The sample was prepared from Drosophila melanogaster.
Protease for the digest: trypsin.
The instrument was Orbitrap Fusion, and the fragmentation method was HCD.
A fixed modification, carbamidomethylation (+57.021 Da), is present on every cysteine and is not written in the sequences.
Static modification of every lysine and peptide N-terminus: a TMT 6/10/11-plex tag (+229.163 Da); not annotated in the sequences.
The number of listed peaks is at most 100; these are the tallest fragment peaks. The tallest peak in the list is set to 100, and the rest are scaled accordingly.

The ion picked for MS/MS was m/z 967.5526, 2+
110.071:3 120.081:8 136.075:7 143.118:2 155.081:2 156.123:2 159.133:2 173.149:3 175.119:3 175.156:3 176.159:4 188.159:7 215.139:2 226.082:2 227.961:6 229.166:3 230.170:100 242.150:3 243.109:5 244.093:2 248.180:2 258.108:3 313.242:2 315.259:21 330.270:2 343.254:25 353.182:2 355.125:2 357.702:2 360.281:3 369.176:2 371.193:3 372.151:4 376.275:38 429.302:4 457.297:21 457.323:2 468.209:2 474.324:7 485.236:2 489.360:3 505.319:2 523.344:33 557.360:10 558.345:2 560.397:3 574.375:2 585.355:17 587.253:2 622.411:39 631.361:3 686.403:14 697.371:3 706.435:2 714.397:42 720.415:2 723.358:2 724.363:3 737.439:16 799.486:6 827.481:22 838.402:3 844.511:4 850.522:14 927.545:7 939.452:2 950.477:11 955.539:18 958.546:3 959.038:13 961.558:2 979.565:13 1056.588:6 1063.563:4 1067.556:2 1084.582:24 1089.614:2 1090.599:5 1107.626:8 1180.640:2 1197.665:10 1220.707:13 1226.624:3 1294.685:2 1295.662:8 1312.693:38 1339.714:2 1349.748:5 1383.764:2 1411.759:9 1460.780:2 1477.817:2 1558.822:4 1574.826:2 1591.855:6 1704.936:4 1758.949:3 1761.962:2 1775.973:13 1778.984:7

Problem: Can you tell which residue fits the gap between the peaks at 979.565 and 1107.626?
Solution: Difference 128.061, in line with glutamine (Q) (residue mass 128.059).

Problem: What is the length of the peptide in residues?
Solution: A total of 12 residues.

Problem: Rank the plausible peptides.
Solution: LNQELQELDVFK (99%)

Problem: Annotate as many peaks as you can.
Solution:
120.081  F immonium
230.170  tag ion
242.150  internal LQ
243.109  internal NQ
258.108  internal QE
315.259  a1
343.254  b1
353.182  internal QEL-H2O
371.193  internal QEL
372.151  internal NQE
376.275  y1
429.302  a2
457.297  b2
485.236  internal NQEL
523.344  y2
557.360  a3
585.355  b3
622.411  y3
686.403  a4
697.371  b4-NH3
714.397  b4
720.415  y4-NH3
737.439  y4
799.486  a5
827.481  b5
850.522  y5
927.545  a6
955.539  b6
958.546  prec-H2O 2+
959.038  prec-NH3 2+
961.558  y6-H2O
979.565  y6
1056.588  a7
1067.556  b7-NH3
1084.582  b7
1089.614  y7-H2O
1090.599  y7-NH3
1107.626  y7
1180.640  b8-NH3
1197.665  b8
1220.707  y8
1294.685  b9-H2O
1295.662  b9-NH3
1312.693  b9
1349.748  y9
1383.764  a10
1411.759  b10
1460.780  y10-NH3
1477.817  y10
1558.822  b11
1574.826  y11-NH3
1591.855  y11

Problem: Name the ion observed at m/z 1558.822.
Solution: Ion b11 is the peak at m/z 1558.822: the first 11 residues (LNQELQELDVF), charge 1+.